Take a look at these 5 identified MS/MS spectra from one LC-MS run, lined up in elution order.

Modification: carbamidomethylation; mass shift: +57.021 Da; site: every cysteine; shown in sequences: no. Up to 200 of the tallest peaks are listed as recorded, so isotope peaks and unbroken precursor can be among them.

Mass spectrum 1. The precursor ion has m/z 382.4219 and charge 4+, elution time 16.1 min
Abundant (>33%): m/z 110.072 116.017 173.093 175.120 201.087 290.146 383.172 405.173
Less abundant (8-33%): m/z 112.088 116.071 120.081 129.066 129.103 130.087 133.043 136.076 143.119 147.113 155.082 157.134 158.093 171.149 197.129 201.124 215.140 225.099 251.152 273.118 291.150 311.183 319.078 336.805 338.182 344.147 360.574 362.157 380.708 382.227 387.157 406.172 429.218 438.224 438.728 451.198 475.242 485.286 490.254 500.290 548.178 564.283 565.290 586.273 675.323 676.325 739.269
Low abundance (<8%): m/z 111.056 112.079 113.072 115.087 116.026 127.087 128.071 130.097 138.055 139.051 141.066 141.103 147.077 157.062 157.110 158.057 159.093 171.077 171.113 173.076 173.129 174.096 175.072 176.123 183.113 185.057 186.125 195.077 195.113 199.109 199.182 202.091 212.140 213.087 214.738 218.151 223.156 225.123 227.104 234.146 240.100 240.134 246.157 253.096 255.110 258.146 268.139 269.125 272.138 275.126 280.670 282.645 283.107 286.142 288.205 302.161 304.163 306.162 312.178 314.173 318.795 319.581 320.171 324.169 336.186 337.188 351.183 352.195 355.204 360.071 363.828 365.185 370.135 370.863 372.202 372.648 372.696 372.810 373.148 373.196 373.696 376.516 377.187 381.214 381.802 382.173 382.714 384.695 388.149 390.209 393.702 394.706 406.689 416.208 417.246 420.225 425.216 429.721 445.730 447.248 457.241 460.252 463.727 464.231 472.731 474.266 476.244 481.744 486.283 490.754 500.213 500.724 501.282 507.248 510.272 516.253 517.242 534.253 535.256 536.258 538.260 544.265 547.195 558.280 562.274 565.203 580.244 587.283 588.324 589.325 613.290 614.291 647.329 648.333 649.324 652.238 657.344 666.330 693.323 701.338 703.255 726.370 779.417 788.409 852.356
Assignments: H immonium at 110.072; R-NH3 immonium at 112.088; C(cam) immonium at 133.043; internal SS-CO at 147.077; internal SS-H2O at 157.062; y1-H2O at 157.110; y1-NH3 at 158.093; a2 at 173.093; internal IS-CO at 173.129; a2 iso1 at 174.096; internal SS at 175.072; y1 at 175.120; y1 iso1 at 176.123; internal IS-H2O at 183.113; b2 at 201.087; internal IS at 201.124; b2 iso1 at 202.091; internal HI-CO at 223.156; internal SH at 225.099; internal HI at 251.152; y2-H2O at 272.138; y2-NH3 at 273.118; internal HH at 275.126; y4(2+) at 283.107; y2 at 290.146; y2 iso1 at 291.150; b3 at 314.173; internal ISH-H2O at 320.171; internal ISH at 338.182; internal SHH-H2O at 344.147; internal SHH at 362.157; y6(2+) at 370.135; y3-NH3 at 388.149; y3 at 405.173; internal HISS at 425.216; b8-H2O(2+) at 429.218; b8-H2O(2+) iso1 at 429.721; b8(2+) at 438.224; b8(2+) iso1 at 438.728; b9-H2O(2+) at 472.731; internal ISHH at 475.242; internal ISHH iso1 at 476.244; b9(2+) at 481.744; b5 at 538.260; y4-H2O at 547.195; y4-NH3 at 548.178; y4 at 565.203; a6 at 647.329; a6 iso1 at 648.333; y5 at 652.238; b6 at 675.323; b6 iso1 at 676.325; y6 at 739.269; b7 at 788.409; y7 at 852.356
Proposed sequence: AEISHHISSCDDR
Assignment confidence: secure
Error: +0.4 ppm
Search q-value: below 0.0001
Protein's organism: Homo sapiens
Measured neutral mass: 1525.658 Da

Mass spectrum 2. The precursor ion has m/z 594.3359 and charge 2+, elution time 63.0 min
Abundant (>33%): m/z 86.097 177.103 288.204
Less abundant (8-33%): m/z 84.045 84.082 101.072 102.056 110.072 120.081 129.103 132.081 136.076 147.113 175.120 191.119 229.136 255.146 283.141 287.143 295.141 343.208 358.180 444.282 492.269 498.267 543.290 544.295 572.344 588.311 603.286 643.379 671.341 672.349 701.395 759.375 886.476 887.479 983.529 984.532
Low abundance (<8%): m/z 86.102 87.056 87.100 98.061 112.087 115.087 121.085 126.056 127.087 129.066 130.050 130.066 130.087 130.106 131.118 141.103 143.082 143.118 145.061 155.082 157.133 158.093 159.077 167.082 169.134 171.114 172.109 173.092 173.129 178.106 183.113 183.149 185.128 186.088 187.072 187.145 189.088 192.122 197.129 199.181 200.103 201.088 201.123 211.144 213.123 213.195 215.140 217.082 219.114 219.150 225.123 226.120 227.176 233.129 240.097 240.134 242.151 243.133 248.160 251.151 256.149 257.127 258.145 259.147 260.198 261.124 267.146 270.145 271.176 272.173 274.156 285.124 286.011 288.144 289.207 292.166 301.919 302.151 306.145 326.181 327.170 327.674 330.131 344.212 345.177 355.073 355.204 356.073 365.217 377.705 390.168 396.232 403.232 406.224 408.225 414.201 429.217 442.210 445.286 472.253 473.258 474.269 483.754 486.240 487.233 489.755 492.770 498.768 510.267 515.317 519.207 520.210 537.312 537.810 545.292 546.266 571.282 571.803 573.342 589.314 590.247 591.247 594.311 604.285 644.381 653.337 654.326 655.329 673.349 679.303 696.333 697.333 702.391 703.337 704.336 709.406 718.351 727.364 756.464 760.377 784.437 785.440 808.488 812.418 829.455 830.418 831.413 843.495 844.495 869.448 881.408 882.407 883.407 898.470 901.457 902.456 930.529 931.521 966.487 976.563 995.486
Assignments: K-NH3 immonium at 84.082; L/I immonium at 86.097; L/I immonium iso1 at 87.100; y1-H2O at 129.103; y1-NH3 at 130.087; b2 at 145.061; y1 at 147.113; internal AGA at 200.103; internal GAP at 226.120; b3-H2O at 240.134; internal LAG at 242.151; b3 at 258.145; b3 iso1 at 259.147; y2 at 260.198; b4-H2O at 327.170; b4 at 345.177; b5-H2O at 414.201; y4 at 444.282; y4 iso1 at 445.286; y5 at 515.317; y6 at 572.344; y6 iso1 at 573.342; y7 at 643.379; y7 iso1 at 644.381; y8 at 756.464; y9 at 843.495; y9 iso1 at 844.495; y10 at 930.529
Proposed sequence: SGLSSLAGAPSLK
Assignment confidence: secure
Error: +1.3 ppm
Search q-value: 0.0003
Protein's organism: Homo sapiens
Measured neutral mass: 1186.657 Da

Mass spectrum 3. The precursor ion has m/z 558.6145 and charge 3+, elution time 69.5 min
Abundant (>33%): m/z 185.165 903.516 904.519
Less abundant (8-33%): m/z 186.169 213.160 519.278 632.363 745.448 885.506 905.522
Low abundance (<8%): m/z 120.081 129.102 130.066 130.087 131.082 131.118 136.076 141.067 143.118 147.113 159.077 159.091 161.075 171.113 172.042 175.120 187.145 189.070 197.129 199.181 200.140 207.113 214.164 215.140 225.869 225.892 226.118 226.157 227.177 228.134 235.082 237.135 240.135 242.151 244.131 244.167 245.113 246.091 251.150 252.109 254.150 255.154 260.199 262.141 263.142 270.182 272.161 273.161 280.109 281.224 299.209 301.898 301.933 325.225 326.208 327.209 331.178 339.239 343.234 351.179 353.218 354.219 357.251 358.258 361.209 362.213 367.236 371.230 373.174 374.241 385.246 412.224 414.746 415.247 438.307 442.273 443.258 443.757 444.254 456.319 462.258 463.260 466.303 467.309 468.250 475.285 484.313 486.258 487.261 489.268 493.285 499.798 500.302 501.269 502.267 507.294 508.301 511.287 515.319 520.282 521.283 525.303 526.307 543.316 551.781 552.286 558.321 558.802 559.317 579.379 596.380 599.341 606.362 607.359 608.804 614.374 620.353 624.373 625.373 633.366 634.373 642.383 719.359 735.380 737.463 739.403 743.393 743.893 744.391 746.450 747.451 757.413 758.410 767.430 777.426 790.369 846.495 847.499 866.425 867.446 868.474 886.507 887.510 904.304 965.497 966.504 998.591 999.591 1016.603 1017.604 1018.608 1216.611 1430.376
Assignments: F immonium at 120.081; y1-H2O at 129.102; y1-NH3 at 130.087; y1 at 147.113; a2 at 161.075; b2 at 189.070; b3 at 246.091; y2 at 260.199; y6-H2O(2+) at 351.179; y3 at 374.241; y4 at 489.268; y9(2+) at 551.781; y9(2+) iso1 at 552.286; y10(2+) at 608.804; y6 at 719.359; y13(2+) at 743.393; y13(2+) iso1 at 743.893; y13(2+) iso2 at 744.391; y7 at 866.425; y8 at 965.497; y8 iso1 at 966.504; y10 at 1216.611
Proposed sequence: GMGLVNHVFTEDNLK
Assignment confidence: probable
Error: -1.6 ppm
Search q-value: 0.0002
Protein's organism: Homo sapiens
Measured neutral mass: 1672.822 Da
Looks chimeric with: VIGTLLGTVDK, charge 2, m/z 558.34; its peaks: b2 at 213.160; y2 at 262.141; b3 at 270.182; y3 at 361.209; b4 at 371.230; y4 at 462.258; b5 at 484.313; y5 at 519.278; y6 at 632.363; y7 at 745.448; y8 at 846.495; y9 at 903.516; y10 at 1016.603

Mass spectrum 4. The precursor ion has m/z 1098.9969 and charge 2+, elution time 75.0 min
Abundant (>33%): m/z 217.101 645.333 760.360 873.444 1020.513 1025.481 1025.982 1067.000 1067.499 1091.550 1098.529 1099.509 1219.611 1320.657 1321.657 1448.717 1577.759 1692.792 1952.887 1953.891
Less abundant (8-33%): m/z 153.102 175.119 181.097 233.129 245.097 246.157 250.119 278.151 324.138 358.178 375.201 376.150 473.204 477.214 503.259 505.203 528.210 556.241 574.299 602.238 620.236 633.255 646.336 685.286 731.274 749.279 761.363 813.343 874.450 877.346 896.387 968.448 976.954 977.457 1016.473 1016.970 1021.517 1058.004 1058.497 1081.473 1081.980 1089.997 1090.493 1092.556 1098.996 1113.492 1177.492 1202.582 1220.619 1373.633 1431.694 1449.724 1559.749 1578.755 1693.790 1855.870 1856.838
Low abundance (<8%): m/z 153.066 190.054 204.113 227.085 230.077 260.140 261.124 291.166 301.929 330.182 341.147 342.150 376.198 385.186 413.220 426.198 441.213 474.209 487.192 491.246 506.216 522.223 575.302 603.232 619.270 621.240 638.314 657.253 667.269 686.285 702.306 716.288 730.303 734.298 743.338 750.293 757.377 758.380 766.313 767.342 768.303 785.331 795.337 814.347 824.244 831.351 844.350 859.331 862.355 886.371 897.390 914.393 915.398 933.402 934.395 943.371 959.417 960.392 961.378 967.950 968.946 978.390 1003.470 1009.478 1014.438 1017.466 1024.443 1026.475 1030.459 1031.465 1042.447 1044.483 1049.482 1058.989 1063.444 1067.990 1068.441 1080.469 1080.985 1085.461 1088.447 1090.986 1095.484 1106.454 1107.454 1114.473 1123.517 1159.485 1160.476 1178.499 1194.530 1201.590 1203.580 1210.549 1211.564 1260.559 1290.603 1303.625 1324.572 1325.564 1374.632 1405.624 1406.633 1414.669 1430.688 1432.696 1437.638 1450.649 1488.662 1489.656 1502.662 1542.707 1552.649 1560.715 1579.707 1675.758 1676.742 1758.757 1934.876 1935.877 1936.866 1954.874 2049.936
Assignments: y1 at 175.119; b2-CH4SO at 181.097; a2 at 217.101; b2-H2O at 227.085; internal PY-CO at 233.129; b2 at 245.097; y2 at 246.157; internal PY at 261.124; b3-CH4SO at 278.151; b3-H2O at 324.138; b3 at 342.150; internal PPY at 358.178; y3 at 375.201; internal PYD at 376.150; b4-CH4SO at 441.213; internal PPYD at 473.204; internal PPYD iso1 at 474.209; y4 at 503.259; b5-CH4SO at 556.241; y5 at 574.299; y5 iso1 at 575.302; b5 at 620.236; b5 iso1 at 621.240; internal PYDEQ at 633.255; y6 at 645.333; y6 iso1 at 646.336; b6-CH4SO at 685.286; b6-CH4SO iso1 at 686.285; internal PPYDEQ at 730.303; b6-H2O at 731.274; internal PYDEQT at 734.298; y7-NH3 at 743.338; b6 at 749.279; y7 at 760.360; y7 iso1 at 761.363; b7-CH4SO at 813.343; b7-CH4SO iso1 at 814.347; b7-H2O at 859.331; y8 at 873.444; y8 iso1 at 874.450; b7 at 877.346; b8-CH4SO at 914.393; b8-CH4SO iso1 at 915.398; y17-H2O(2+) at 967.950; y17-NH3(2+) at 968.448; y17-NH3(2+) iso1 at 968.946; y17(2+) at 976.954; y17(2+) iso1 at 977.457; b8 at 978.390; y18-H2O(2+) at 1016.473; y18-H2O(2+) iso1 at 1016.970; y18-H2O(2+) iso2 at 1017.466; y9 at 1020.513; y9 iso1 at 1021.517; y18(2+) at 1025.481; y18(2+) iso1 at 1025.982; y18(2+) iso2 at 1026.475; b9-CH4SO at 1042.447; p-CH4SO(2+) at 1067.000; p-CH4SO(2+) iso1 at 1067.499; b9-H2O at 1088.447; p-H2O(2+) at 1089.997; p-H2O(2+) iso1 at 1090.493; p-H2O(2+) iso2 at 1090.986; y10 at 1091.550; y10 iso1 at 1092.556; p(2+) at 1098.996; b9 at 1106.454; b9 iso1 at 1107.454; b10-CH4SO at 1113.492; b10-H2O at 1159.485; b10 at 1177.492; b10 iso1 at 1178.499; y11-H2O at 1201.590; y11-NH3 at 1202.582; y11-NH3 iso1 at 1203.580; y11 at 1219.611; y11 iso1 at 1220.619; b11-CH4SO at 1260.559; y12-NH3 at 1303.625; y12 at 1320.657; y12 iso1 at 1321.657; b12-CH4SO at 1373.633; b12-CH4SO iso1 at 1374.632; y13-NH3 at 1431.694; y13-NH3 iso1 at 1432.696; b12 at 1437.638; y13 at 1448.717; y13 iso1 at 1449.724; b13-CH4SO at 1488.662; b13-CH4SO iso1 at 1489.656; y14-H2O at 1559.749; y14 at 1577.759; y14 iso1 at 1578.755; y15-NH3 at 1675.758; y15 at 1692.792; y15 iso1 at 1693.790; y17-H2O at 1934.876; y17-NH3 at 1935.877; y17-NH3 iso1 at 1936.866; y17 at 1952.887; y17 iso1 at 1953.891
Proposed sequence: M(ox)PPYDEQTQAFIDAAQEAR
Assignment confidence: secure
Error: -0.0 ppm
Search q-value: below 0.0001
Protein's organism: Homo sapiens
Measured neutral mass: 2195.979 Da

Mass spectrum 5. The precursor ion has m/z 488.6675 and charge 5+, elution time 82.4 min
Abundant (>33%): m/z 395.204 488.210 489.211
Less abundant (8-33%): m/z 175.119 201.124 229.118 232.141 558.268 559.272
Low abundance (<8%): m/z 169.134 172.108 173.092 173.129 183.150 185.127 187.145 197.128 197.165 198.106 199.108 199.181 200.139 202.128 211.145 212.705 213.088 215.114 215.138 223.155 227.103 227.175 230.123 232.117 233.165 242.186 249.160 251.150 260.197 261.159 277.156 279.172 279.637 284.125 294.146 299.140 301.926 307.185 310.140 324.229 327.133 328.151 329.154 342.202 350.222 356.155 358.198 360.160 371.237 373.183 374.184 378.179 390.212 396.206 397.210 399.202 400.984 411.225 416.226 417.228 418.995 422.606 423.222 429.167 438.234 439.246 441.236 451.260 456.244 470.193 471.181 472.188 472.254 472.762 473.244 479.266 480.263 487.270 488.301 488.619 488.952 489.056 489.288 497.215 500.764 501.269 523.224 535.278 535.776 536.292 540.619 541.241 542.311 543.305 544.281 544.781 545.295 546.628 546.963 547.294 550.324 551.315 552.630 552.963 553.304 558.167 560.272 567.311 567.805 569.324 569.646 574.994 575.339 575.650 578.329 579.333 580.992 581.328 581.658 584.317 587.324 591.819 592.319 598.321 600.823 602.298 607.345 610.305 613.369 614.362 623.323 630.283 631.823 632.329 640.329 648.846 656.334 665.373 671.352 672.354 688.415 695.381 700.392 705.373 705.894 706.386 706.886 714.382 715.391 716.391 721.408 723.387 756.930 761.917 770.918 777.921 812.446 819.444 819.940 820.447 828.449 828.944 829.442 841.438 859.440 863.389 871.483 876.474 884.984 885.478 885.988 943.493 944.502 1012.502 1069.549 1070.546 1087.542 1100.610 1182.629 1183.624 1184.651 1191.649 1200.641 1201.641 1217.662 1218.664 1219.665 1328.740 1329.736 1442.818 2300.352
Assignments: y1 at 175.119; internal TI-CO at 187.145; internal TI-H2O at 197.128; y3(2+) at 198.106; internal PE-CO at 199.108; internal IL-CO at 199.181; a2 at 201.124; a2 iso1 at 202.128; y2-NH3 at 215.114; internal TI at 215.138; internal LH-CO at 223.155; internal PE at 227.103; internal IL at 227.175; b2 at 229.118; b2 iso1 at 230.123; y2 at 232.141; internal IK at 242.186; internal LY-CO at 249.160; internal LH at 251.150; internal LY at 277.156; y4(2+) at 279.637; internal YY-CO at 299.140; internal PET-H2O at 310.140; internal YY at 327.133; internal PET at 328.151; internal PET iso1 at 329.154; b3 at 342.202; b6(2+) at 358.198; y3-NH3 at 378.179; y3 at 395.204; y3 iso1 at 396.206; y3 iso2 at 397.210; internal PETI at 441.236; internal KPET at 456.244; b8(2+) at 472.254; b4 at 479.266; b9(2+) at 500.764; b9(2+) iso1 at 501.269; b10-H2O(2+) at 535.278; b10-H2O(2+) iso1 at 535.776; y4-NH3 at 541.241; b10(2+) at 544.281; b10(2+) iso1 at 544.781; b15(3+) at 552.630; b15(3+) iso1 at 552.963; internal ILYY at 553.304; y4 at 558.268; y4 iso1 at 559.272; y4 iso2 at 560.272; y15(3+) at 575.650; b5 at 578.329; b5 iso1 at 579.333; b11-H2O(2+) at 591.819; b11-H2O(2+) iso1 at 592.319; b11(2+) at 600.823; y5 at 671.352; y5 iso1 at 672.354; b6 at 715.391; b6 iso1 at 716.391; b14(2+) at 777.921; b15-H2O(2+) at 819.444; b15-H2O(2+) iso1 at 819.940; b15-H2O(2+) iso2 at 820.447; b15(2+) at 828.449; b15(2+) iso1 at 828.944; b15(2+) iso2 at 829.442; b16-NH3(2+) at 876.474; b16(2+) at 884.984; y7 at 885.478; b8 at 943.493; b8 iso1 at 944.502; b10-H2O at 1069.549; b10-H2O iso1 at 1070.546; b11-H2O at 1182.629; b11-H2O iso1 at 1183.624; b11 at 1200.641; b11 iso1 at 1201.641; b12 at 1328.740; b12 iso1 at 1329.736
Proposed sequence: VELHVHLDGSIKPETILYYGR
Assignment confidence: secure
Error: +2.2 ppm
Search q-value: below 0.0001
Protein's organism: Homo sapiens
Measured neutral mass: 2438.301 Da

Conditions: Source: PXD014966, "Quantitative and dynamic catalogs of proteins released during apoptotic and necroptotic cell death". Organism(s): Homo sapiens. Sample conditions: time: 7 h; method: label-free. The enzyme used for digestion was trypsin. The peptide ions were fragmented by HCD.